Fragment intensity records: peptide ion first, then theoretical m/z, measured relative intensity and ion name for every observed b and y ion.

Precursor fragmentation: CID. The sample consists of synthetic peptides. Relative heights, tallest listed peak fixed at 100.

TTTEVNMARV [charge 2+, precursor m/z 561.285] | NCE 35
203.103|11 b2
274.187|13 y2
304.150|1 b3
345.192|14 y6^2
345.224|14 y3
433.193|10 b4
460.237|34 y8^2
476.265|13 y4
502.745|100 b9^2
510.761|3 y9^2
532.261|16 b5
590.308|44 y5
646.304|4 b6
689.376|26 y6
777.345|5 b7
818.419|15 y7
848.382|5 b8
919.467|44 y8
1004.483|2 b9

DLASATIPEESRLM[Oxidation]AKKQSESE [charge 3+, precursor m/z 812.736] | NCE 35
229.118|1 b2
235.092|1 y2
300.155|2 b3
354.164|1 y6^2
364.135|1 y3
387.187|2 b4
418.211|1 y7^2
451.167|1 y4
458.225|2 b5
527.248|1 y9^2
559.272|2 b6
579.226|1 y5
635.817|1 b12^2
661.840|1 y11^2
672.356|2 b7
692.359|1 b13^2
705.356|3 y12^2
707.321|3 y6
765.877|1 b14^2
769.409|2 b8
769.878|2 y13^2
834.399|1 y14^2
835.416|1 y7
865.443|1 b16^2
882.925|100 y15^2
898.452|1 b9
906.453|1 y8
929.491|1 b17^2
939.467|18 y16^2
989.991|37 y17^2
993.520|1 b18^2
1025.510|20 y18^2
1027.494|2 b10
1037.036|2 b19^2
1053.488|1 y9
1069.026|35 y19^2
1101.557|2 b20^2
1104.544|24 y20^2
1114.526|1 b11
1145.073|1 b21^2
1166.572|1 y10
1270.627|1 b12
1322.673|1 y11
1383.711|1 b13
1409.705|1 y12
1538.748|1 y13
1667.791|1 y14

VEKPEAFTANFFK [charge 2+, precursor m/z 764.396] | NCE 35
229.118|1 b2
294.181|1 y2
357.213|2 b3
437.727|1 y7^2
441.250|1 y3
454.266|1 b4
473.245|1 y8^2
487.253|1 b9^2
544.275|1 b10^2
555.293|3 y4
583.309|3 b5
586.293|3 y10^2
617.809|1 b11^2
626.330|3 y5
650.340|59 y11^2
654.346|3 b6
691.343|1 b12^2
714.862|2 y12^2
727.377|6 y6
801.414|3 b7
874.446|9 y7
902.462|2 b8
945.483|6 y8
973.499|1 b9
1074.526|4 y9
1087.542|1 b10
1171.578|100 y10
1234.610|2 b11
1299.673|2 y11
1381.679|2 b12
1428.716|1 y12

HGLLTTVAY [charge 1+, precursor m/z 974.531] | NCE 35
308.172|3 b3
352.187|1 y3
421.256|10 b4
453.234|1 y4
522.303|9 b5
554.282|1 y5
623.351|14 b6
667.366|1 y6
722.420|100 b7
780.450|2 y7
793.457|92 b8
837.472|2 y8

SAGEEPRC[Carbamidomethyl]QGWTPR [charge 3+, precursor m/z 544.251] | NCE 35
159.076|2 b2
175.119|1 y1
187.113|3 y3^2
216.098|2 b3
272.172|1 y2
280.153|1 y4^2
345.140|3 b4
364.172|1 b7^2
372.693|1 y6^2
373.219|2 y3
444.187|2 b8^2
452.708|1 y7^2
474.183|5 b5
508.217|7 b9^2
530.759|2 y8^2
559.299|1 y4
571.236|1 b6
579.285|38 y9^2
616.320|3 y5
629.767|2 b11^2
643.807|11 y10^2
680.291|2 b12^2
708.328|7 y11^2
728.817|5 b13^2
736.839|100 y12^2
744.379|1 y6
772.357|2 y13^2
887.368|1 b8
904.409|1 y7
1015.426|1 b9
1060.510|1 y8
1072.448|1 b10
1157.563|1 y9
1286.606|1 y10

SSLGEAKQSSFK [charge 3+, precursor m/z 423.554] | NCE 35
147.113|8 y1
175.071|17 b2
288.155|2 b3
294.181|1 y2
298.656|1 y5^2
337.179|3 b7^2
345.177|1 b4
362.703|1 y6^2
381.213|4 y3
398.222|21 y7^2
401.209|2 b8^2
444.725|1 b9^2
462.743|2 y8^2
468.245|2 y4
474.219|2 b5
488.241|1 b10^2
491.254|63 y9^2
545.257|1 b6
547.796|100 y10^2
591.312|11 y11^2
596.304|19 y5
673.352|1 b7
724.399|1 y6
795.436|1 y7
975.474|1 b10

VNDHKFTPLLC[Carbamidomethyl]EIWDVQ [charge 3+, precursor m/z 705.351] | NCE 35
214.119|1 b2
246.145|1 y2
329.146|1 b3
361.172|1 y3
371.188|1 b6^2
421.711|1 b7^2
466.204|1 b4
526.780|1 b9^2
547.251|2 y4
583.322|5 b10^2
594.299|1 b5
660.335|1 y5
663.337|3 b11^2
727.858|1 b12^2
741.368|1 b6
784.401|10 b13^2
789.378|1 y6
842.416|1 b7
877.440|9 b14^2
893.453|1 y14^2
934.954|25 b15^2
939.468|1 b8
949.408|1 y7
984.488|100 b16^2
1007.988|1 y16^2
1052.552|1 b9
1062.492|1 y8
1165.636|1 b10
1175.577|1 y9
1272.629|1 y10
1325.667|1 b11
1373.677|1 y11
1567.794|1 b13
1753.873|1 b14